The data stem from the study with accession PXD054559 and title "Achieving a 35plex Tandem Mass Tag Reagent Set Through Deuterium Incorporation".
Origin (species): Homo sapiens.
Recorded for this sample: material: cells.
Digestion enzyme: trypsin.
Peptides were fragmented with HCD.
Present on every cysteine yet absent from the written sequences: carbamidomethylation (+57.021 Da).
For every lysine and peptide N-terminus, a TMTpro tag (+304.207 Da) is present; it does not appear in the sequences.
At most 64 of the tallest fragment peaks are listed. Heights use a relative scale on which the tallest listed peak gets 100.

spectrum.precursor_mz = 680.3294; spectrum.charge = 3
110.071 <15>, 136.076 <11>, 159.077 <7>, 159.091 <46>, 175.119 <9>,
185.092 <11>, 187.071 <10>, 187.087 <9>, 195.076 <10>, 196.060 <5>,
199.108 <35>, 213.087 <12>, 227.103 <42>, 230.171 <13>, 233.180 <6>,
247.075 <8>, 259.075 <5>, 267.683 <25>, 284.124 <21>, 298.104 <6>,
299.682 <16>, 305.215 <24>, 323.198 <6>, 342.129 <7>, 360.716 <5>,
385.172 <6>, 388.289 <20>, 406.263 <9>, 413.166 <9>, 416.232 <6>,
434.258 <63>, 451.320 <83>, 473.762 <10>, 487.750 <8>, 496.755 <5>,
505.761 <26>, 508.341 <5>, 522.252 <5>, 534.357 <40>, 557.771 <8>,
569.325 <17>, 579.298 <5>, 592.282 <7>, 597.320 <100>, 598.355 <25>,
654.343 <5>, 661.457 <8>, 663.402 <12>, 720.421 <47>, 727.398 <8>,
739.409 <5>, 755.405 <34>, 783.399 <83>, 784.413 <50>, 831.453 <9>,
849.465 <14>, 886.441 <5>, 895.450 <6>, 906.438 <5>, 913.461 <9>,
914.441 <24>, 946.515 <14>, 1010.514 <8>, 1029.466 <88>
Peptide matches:
1. EYWMDPEGEM[Oxidation]K (0.99)
Mass error: -0.5 ppm
Share of listed intensity explained: 85%
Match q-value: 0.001
Source protein: Activated RNA polymerase II transcriptional coactivator p15 (SUB1, P53999)
Location: 87-97
Precursor neutral mass: 2037.966 Da
Ions assigned: 451.320 [y1], 598.355 [y2], 299.682 [y2^2], 727.398 [y3], 784.413 [y4], 913.461 [y5], 1010.514 [y6], 505.761 [y6^2], 434.258 [b1], 597.320 [b2], 783.399 [b3], 914.441 [b4], 1029.466 [b5], 534.357 [y2-64], 267.683 [y2-64^2], 663.402 [y3-64], 720.421 [y4-64], 849.465 [y5-64], 895.450 [y5-18], 946.515 [y6-64], 473.762 [y6-64^2], 496.755 [y6-18^2], 406.263 [a1], 569.325 [a2], 755.405 [a3], 886.441 [a4], 159.077 [int. EG-28], 185.092 [int. DP-28], 187.071 [int. EG], 199.108 [int. PE-28], 213.087 [int. DP], 227.103 [int. PE], 247.075 [int. MD], 284.124 [int. PEG], 342.129 [int. DPE], 413.166 [int. PEGE], 136.076 [imm. Y], 159.091 [imm. W], 305.215 [whole tag]